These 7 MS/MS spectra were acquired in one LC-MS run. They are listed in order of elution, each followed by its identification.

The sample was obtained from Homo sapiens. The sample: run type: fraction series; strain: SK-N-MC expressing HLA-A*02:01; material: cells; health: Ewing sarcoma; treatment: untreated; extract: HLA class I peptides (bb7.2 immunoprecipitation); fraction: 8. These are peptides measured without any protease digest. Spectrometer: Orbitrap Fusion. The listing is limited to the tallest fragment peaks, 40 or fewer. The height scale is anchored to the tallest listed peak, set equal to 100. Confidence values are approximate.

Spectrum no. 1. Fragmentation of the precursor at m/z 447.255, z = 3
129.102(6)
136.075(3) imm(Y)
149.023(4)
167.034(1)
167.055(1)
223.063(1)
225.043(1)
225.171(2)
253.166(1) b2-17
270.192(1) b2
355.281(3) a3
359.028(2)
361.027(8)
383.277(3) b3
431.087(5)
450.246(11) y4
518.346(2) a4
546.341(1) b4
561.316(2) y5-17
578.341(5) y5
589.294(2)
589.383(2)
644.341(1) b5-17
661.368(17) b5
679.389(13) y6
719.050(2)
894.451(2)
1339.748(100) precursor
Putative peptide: RLIYDTKGRFA, 0.99
Matched intensity: 81% | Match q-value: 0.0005 | Precursor neutral mass: 1338.743 Da | Order taken from the database: R1-L2, G8-A11

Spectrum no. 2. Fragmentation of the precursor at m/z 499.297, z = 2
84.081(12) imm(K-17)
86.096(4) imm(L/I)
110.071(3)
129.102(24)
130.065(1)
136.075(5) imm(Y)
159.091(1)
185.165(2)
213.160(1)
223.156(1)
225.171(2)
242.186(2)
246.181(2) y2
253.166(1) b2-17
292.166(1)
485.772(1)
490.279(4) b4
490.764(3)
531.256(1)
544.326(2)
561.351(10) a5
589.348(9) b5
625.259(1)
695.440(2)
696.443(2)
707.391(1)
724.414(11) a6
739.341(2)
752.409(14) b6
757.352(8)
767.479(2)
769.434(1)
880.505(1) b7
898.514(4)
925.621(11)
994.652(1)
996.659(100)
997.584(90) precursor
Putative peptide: RLYGVYKV, 0.90
Matched intensity: 47% | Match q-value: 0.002 | Precursor neutral mass: 996.579 Da | Order taken from the database: R1-G4

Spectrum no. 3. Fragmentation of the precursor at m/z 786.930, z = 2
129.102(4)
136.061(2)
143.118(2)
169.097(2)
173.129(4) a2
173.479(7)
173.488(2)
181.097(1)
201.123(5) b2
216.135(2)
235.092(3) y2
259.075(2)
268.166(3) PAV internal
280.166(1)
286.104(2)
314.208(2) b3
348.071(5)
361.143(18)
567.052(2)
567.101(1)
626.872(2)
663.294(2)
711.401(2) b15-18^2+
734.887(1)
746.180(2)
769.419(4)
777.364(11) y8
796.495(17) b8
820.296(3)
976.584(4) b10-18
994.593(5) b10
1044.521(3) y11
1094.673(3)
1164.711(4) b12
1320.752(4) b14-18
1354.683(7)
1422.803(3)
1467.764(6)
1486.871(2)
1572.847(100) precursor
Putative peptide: SLLSKPAVPTVASSTD, 0.90
Matched intensity: 65% | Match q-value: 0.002 | Precursor neutral mass: 1571.845 Da | Order taken from the database: S1-L2, S4-K5, P6-V8, P9-T10, V11-A12, T15-D16

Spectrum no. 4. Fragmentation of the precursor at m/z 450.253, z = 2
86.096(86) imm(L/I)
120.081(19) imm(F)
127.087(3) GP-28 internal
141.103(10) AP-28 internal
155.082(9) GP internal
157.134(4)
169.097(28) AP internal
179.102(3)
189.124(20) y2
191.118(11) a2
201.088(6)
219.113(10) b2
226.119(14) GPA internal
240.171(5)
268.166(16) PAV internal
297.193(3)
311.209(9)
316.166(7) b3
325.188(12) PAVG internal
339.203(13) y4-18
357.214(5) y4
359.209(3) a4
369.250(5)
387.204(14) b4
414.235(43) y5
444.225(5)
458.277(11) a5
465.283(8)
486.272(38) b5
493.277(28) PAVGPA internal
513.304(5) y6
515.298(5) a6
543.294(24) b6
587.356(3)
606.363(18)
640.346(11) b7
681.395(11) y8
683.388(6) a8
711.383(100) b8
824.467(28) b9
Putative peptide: FAPAVGPALG, 0.99
Matched intensity: 89% | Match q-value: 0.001 | Precursor neutral mass: 898.491 Da | Order taken from the database: F1-A2

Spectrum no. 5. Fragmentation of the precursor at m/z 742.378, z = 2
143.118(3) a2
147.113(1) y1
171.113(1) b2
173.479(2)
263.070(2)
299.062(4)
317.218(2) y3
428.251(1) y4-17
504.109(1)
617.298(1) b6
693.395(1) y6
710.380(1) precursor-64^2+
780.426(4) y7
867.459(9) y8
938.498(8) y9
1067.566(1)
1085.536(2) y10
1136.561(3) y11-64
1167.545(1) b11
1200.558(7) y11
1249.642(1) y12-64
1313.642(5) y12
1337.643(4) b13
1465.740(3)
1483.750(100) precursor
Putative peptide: GIIDM(+15.99)ASSTFQGIK, 0.99
Matched intensity: 92% | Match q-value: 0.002 | Precursor neutral mass: 1482.741 Da | Order taken from the database: G1-I2, T9-Q11, G12-I13

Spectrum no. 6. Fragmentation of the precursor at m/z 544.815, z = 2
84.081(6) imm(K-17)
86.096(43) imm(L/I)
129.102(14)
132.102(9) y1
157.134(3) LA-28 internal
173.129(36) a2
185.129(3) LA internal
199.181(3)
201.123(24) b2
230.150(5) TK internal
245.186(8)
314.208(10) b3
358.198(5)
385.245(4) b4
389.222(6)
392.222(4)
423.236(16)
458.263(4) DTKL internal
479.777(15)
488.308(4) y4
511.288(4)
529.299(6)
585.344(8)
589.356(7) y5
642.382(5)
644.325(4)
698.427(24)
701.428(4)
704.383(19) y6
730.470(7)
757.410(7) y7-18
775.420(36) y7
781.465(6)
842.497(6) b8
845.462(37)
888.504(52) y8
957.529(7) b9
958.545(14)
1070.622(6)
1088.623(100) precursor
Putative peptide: SLLADTKLDL, 0.99
Matched intensity: 66% | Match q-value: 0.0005 | Precursor neutral mass: 1087.615 Da | Order taken from the database: S1-L2, K7-L8

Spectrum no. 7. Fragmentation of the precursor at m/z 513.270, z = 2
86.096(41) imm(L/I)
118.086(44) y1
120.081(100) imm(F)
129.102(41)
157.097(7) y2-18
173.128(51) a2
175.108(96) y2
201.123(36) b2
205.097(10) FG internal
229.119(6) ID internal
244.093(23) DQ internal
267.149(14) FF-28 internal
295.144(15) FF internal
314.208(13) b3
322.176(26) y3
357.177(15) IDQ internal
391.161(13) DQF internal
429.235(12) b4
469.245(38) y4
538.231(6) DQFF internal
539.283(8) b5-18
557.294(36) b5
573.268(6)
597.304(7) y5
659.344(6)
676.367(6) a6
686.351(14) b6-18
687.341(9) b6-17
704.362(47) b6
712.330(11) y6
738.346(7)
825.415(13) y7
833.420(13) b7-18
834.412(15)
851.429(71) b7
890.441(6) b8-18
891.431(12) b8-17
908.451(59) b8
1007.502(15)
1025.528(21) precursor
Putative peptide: SLIDQFFGV, 0.99
Matched intensity: 91% | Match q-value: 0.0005 | Precursor neutral mass: 1024.525 Da | Order taken from the database: S1-L2